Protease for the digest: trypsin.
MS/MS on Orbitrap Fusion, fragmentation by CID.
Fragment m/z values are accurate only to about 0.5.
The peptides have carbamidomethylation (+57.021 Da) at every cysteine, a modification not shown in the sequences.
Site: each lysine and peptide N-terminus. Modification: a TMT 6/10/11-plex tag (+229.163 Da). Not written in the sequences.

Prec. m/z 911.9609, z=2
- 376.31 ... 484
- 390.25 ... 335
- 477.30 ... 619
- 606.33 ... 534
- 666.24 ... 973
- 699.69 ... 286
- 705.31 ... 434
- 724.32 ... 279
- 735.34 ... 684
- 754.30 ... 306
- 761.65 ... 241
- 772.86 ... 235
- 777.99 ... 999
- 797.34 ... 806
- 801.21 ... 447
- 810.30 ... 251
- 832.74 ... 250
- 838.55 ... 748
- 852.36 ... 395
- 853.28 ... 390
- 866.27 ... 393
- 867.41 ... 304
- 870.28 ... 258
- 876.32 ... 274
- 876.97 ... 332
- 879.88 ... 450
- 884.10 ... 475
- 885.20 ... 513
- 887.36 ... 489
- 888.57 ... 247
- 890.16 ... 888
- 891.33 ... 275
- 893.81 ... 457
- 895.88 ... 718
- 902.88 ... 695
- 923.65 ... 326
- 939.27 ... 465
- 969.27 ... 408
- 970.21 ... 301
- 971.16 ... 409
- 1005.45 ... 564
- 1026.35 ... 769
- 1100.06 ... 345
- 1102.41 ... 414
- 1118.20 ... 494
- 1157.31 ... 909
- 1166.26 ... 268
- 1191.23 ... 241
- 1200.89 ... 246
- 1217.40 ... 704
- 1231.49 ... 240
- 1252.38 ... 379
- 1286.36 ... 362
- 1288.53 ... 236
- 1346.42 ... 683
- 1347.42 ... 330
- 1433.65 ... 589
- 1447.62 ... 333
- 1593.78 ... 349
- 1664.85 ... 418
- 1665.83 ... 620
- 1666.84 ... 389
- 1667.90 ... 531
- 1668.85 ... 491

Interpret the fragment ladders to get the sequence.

Precursor at m/z 911.9609 and 2+, hence neutral mass 1821.907 Da.

y ions in order from the C-terminus, measured from water plus a proton (19.018):
y1 376.31: +357.29 = K(+229.16)
y2 477.30: +100.99 = T
y3 606.33: +129.03 = E
y4 705.31: +98.98 = V
y5 852.36: +147.05 = F
y6 939.27: +86.91 = S
y7 1026.35: +87.08 = S
y8 1157.31: +130.96 = M
y9 1286.36: +129.05 = E
y10 1433.65: +147.29 = F
Between the last y ion and the whole peptide (MH+): 389.26 = C(+57.02) with the terminal +229.16

b ladder, read from the N-terminal end, beginning with a proton (1.007):
b1 390.25: +389.24 = C(+57.02) with the terminal +229.16
b3 666.24: +275.99 = a gap that may be E + F, or E + M(+15.99), or L/I + Y (this step gives no order)
b4 797.34: +131.10 = M
b5 884.10: +86.76 = S
b6 971.16: +87.06 = S
b7 1118.20: +147.04 = F
b8 1217.40: +99.20 = V
b9 1346.42: +129.02 = E
b10 1447.62: +101.20 = T
MH+ minus water minus the last b ion: 357.28 = K(+229.16)

Calculated mass 1821.905 Da; matched peptide CFEMSSFVETK.

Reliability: 99%
Ions assigned:
666.24: b3
1157.31: y8
797.34: b4
1026.35: y7
1217.40: b8
902.88: prec-H2O++
1346.42: b9
477.30: y2
1433.65: y10
606.33: y3
1118.20: b7
376.31: y1
884.10: b5
939.27: y6
705.31: y4
971.16: b6
852.36: y5
1286.36: y9
390.25: b1
1447.62: b10
1347.42: b9 13C